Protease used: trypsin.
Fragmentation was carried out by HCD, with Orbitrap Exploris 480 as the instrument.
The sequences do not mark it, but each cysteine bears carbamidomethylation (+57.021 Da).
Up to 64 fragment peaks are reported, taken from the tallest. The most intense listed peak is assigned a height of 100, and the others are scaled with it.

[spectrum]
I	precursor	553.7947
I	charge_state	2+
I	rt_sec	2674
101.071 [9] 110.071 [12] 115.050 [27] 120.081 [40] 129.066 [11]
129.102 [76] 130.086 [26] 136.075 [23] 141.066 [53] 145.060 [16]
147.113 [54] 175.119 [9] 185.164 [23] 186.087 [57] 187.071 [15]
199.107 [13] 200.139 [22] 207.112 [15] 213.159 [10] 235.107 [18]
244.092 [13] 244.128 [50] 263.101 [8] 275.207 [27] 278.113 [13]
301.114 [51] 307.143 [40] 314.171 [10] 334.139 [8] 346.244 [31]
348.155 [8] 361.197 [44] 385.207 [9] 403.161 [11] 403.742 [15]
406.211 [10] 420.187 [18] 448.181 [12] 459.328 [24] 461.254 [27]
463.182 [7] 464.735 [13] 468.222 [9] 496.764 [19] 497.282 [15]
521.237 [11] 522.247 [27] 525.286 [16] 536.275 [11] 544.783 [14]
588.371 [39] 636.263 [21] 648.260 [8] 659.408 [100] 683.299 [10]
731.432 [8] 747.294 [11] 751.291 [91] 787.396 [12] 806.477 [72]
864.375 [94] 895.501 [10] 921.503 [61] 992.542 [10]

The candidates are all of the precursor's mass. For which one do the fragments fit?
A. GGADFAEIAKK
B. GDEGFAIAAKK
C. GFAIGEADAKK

The answer is GGADFAEIAKK, option A. b and y ion matches: 17 for A, 4 for B and 4 for C.

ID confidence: high, 99%
Labelled peaks: 101.071: internal-GA-28, 115.050: b2, 120.081: imm. F, 129.066: internal-GA, 129.102: y1-18, 130.086: y1-17, 147.113: y1, 186.087: b3, 187.071: internal-AD, 200.139: internal-AK, 235.107: internal-DF-28, 244.092: internal-GAD, 263.101: internal-DF, 275.207: y2, 301.114: b4, 314.171: internal-AEI, 334.139: internal-ADF, 346.244: y3, 348.155: internal-FAE, 385.207: internal-AEIA, 403.742: y7^2+, 420.187: a5, 448.181: b5, 459.328: y4, 461.254: y8^2+, 463.182: internal-DFAE, 525.286: y10^2+, 588.371: y5, 648.260: b7, 659.408: y6, 806.477: y7, 921.503: y8, 992.542: y9
Further peaks fit a co-eluting peptide: SGVIDDDVCK/2 at m/z 554.25, with 145.060: b2, 244.128: b3, 307.143: y2, 406.211: y3, 521.237: y4, 636.263: y5, 751.291: y6, 864.375: y7